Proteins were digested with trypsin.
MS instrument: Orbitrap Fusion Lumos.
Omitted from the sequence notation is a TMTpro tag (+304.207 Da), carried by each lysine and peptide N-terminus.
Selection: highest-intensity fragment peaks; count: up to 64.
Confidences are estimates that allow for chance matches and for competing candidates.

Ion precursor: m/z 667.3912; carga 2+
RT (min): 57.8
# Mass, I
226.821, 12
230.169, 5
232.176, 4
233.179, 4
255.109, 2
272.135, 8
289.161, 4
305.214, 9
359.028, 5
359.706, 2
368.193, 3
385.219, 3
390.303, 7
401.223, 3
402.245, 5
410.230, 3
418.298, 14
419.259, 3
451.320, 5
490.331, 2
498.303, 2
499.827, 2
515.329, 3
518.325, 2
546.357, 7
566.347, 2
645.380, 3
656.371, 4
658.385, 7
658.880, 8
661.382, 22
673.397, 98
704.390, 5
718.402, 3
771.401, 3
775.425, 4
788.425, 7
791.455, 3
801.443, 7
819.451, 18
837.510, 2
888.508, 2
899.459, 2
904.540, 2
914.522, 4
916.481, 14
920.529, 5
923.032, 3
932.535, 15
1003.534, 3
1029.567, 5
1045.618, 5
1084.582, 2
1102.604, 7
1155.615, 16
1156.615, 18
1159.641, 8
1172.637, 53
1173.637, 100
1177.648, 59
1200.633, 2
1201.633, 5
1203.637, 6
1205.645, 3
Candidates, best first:
1. LQDGTLLNR (0.99)
Molecular formula: C51[13C]7H101N15[15N]2O18; Matched intensity: 43%; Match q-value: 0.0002; Residues the ladder does not order: N8-R9
Peak labels: y2-NH3 = 272.135; y2 = 289.161; tag ion = 305.214; y3-NH3 = 385.219; a1 = 390.303; y3 = 402.245; b1 = 418.298; y4-NH3 = 498.303; y4 = 515.329; b2 = 546.357; y6-NH3 = 656.371; p-H2O(2+) = 658.385; p-NH3(2+) = 658.880; b3 = 661.382; y6 = 673.397; b4 = 718.402; y7-NH3 = 771.401; y7 = 788.425; a5 = 791.455; b5-H2O = 801.443; b5 = 819.451; y8-NH3 = 899.459; a6 = 904.540; b6-H2O = 914.522; y8 = 916.481; b6 = 932.535; b7 = 1045.618
Probable second peptide in the scan: NVADALDKDK (3+), giving y1 = 451.320; b2 = 518.325; y2 = 566.347; b4 = 704.390; b5 = 775.425; b6 = 888.508; b7 = 1003.534